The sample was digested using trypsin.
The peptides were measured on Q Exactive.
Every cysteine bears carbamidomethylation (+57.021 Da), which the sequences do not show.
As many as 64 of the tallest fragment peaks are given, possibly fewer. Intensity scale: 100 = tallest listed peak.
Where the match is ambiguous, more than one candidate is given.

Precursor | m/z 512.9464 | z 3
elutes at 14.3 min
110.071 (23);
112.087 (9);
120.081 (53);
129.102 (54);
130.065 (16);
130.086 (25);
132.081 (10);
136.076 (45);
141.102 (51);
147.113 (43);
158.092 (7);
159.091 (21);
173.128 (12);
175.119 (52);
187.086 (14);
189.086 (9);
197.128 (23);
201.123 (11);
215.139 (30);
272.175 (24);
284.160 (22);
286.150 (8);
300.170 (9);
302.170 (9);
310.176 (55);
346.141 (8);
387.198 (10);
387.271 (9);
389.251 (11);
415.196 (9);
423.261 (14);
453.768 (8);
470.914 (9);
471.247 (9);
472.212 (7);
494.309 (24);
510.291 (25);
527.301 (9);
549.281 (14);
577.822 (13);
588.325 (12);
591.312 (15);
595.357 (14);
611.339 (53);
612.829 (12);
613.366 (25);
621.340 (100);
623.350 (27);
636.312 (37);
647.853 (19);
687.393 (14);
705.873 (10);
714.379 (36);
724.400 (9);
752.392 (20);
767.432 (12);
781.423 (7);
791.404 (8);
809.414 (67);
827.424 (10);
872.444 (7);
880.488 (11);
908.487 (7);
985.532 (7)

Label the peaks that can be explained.
147.113 -> y1 | 310.176 -> y2 | 423.261 -> y3 | 510.291 -> y4 | 611.339 -> y5 | 767.432 -> y7 | 591.312 -> y10^2 | 647.853 -> y11^2 | 827.424 -> b7 | 129.102 -> y1-H2O | 130.086 -> y1-NH3 | 494.309 -> b4-H2O | 623.350 -> b5-H2O | 752.392 -> b6-H2O | 809.414 -> b7-H2O | 908.487 -> b8-H2O | 549.281 -> b10-NH3^2 | 215.139 -> a2 | 284.160 -> internal-TSL-H2O | 302.170 -> internal-TSL | 415.196 -> internal-REE | 472.212 -> internal-REEG | 112.087 -> imm. R-NH3 | 136.076 -> imm. Y

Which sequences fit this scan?
ELIREEGVTSLYK, probability 99%

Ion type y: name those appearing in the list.
y1, y2, y3, y4, y5, y7, y10 and y11.

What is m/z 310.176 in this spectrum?
m/z 310.176 is due to y2, that is, the last 2 residues (YK), charge 1+.

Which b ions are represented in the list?
b7.